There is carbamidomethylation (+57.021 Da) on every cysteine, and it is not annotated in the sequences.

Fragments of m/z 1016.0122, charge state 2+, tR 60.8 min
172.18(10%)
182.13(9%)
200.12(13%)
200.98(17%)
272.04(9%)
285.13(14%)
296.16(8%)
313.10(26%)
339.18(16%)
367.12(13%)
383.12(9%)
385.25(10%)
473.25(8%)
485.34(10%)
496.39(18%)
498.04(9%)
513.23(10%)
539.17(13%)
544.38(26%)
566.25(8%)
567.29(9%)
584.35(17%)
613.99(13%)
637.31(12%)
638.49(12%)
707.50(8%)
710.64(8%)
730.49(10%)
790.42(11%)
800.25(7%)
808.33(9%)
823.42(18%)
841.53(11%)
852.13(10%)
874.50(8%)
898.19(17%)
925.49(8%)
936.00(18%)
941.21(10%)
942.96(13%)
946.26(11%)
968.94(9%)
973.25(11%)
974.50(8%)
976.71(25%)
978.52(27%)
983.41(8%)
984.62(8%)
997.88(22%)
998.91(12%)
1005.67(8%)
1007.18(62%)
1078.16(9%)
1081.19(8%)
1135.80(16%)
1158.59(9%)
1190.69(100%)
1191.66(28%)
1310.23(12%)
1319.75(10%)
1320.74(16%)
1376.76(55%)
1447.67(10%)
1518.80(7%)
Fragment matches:
ion	m/z
y4	473.25
y5	544.38
y6	707.50
y7	808.33
y9	978.52
y11	1190.69
y12	1319.75
y13	1376.76
y14	1447.67
y15	1518.80
b2	200.12
b3	313.10
b5	513.23
b6	584.35
b9	841.53
y7-H2O	790.42
b2-H2O	182.13
b3-NH3	296.16
b5-NH3	496.39
b6-H2O	566.25
b6-NH3	567.29
b7-H2O	637.31
b9-H2O	823.42
a2	172.18
a5	485.34
y2-H2O or a3	285.13
parent-H2O 2+	1007.18
y11 13C	1191.66
Hits:
  QALAEAAGEPDAVTYAGLQR, very strong
Mods: none; Molecular formula: C87H139N25O31; Precursor error: +1.5 ppm; Bond coverage: 12 of 19; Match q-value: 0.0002; Residues the ladder does not order: Q1-A2, A4-E5, P10-D11, A12-V13, G17-R20

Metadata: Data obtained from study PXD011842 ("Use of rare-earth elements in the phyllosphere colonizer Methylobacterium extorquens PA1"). The sample is from Methylorubrum extorquens PA1. The peptides come from proteins digested with trypsin. Mass spectrometer Orbitrap Fusion, fragmentation HCD. The fragment scans are low resolution (about ±0.5 m/z).